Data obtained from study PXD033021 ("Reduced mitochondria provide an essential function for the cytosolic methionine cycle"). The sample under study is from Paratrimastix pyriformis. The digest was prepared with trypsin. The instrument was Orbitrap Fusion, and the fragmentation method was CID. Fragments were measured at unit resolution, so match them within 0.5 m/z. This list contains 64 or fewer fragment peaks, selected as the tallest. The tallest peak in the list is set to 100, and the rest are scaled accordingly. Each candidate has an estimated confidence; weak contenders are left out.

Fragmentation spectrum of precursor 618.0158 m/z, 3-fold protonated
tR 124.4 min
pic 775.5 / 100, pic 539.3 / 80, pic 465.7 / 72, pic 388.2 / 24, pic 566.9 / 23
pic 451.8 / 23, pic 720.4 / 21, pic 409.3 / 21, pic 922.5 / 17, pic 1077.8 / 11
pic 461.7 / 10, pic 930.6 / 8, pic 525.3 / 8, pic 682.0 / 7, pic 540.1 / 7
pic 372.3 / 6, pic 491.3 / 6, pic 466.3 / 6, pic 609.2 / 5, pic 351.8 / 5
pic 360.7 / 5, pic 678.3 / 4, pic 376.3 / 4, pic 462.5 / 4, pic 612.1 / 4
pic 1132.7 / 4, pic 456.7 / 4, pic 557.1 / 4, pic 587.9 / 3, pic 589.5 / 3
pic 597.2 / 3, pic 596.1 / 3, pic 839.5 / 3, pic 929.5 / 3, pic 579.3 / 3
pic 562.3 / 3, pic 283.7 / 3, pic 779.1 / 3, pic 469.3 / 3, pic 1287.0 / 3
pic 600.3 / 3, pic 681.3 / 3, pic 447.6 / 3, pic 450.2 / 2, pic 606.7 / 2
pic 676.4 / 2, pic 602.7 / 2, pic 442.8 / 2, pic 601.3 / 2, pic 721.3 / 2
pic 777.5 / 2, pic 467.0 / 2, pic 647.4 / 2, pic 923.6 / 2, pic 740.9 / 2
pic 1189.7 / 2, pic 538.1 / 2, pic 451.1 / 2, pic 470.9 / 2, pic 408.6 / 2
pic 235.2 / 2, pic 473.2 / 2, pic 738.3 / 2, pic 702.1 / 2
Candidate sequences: {"(tmt)-AAPPPGPLFPVEQFR": "99%"}
PTMs: a TMT 6/10/11-plex tag on the N-terminus | Theoretical neutral mass: 1851.0246 Da | Error: +0.5 ppm | Share of listed intensity explained: 74% | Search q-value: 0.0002 | Protein: Armadillo-type protein (PAPYR_1914, A0ABQ8URK1) | Organism: Paratrimastix pyriformis | Precursor neutral mass: 1851.026 Da | Stretches of unproven order: A1-A2, Q13-F14
Assigned peaks: {"y3": 450.2, "y4": 579.3, "y5": 678.3, "y6": 775.5, "y6++": 388.2, "y7": 922.5, "y7++": 461.7, "y9": 1132.7, "y9++": 566.9, "y10": 1189.7, "b2": 372.3, "b3": 469.3, "b6": 720.4, "b7++": 409.3, "b8": 930.6, "b8++": 465.7, "b9": 1077.8, "b9++": 539.3, "b10++": 587.9, "b14++": 839.5, "y4-NH3": 562.3, "b6 isotope": 721.3, "y7 isotope": 923.6}